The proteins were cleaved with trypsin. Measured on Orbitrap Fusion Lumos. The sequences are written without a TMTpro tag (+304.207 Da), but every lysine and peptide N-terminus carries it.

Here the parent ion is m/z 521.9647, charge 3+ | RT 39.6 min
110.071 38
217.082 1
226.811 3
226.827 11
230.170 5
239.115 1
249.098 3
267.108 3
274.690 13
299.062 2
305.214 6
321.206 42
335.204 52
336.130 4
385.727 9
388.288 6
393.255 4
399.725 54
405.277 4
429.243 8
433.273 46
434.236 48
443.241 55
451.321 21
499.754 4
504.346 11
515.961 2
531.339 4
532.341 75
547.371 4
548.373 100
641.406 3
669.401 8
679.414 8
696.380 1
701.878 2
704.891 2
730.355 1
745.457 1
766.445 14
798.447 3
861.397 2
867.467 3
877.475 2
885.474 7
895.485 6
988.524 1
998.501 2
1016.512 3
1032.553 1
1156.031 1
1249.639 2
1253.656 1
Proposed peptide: QVHESMPK
Probability: 99%
Close rivals: none close
Elemental formula: C56[13C]14H116N14[15N]4O19S; Calculated mass: 1562.8736 Da; Error: -0.8 ppm; Order not shown by the fragments: none
Explained peaks:
ion	m/z
imm H	110.071
internal-ES	217.082
internal-HE-CO	239.115
internal-HE-H2O	249.098
internal-HE	267.108
y2^2+	274.690
tag ion	305.214
b3^2+	335.204
b4^2+	399.725
a1	405.277
b1	433.273
b5-H2O^2+	434.236
b5^2+	443.241
y1	451.321
b6-H2O^2+	499.754
a2	504.346
precursor-H2O^3+	515.961
b2	532.341
y2	548.373
a3	641.406
b3	669.401
y3	679.414
y4	766.445
b4	798.447
b5-H2O	867.467
y5-H2O	877.475
b5	885.474
y5	895.485
a6	988.524
b6-H2O	998.501
b6	1016.512
y6	1032.553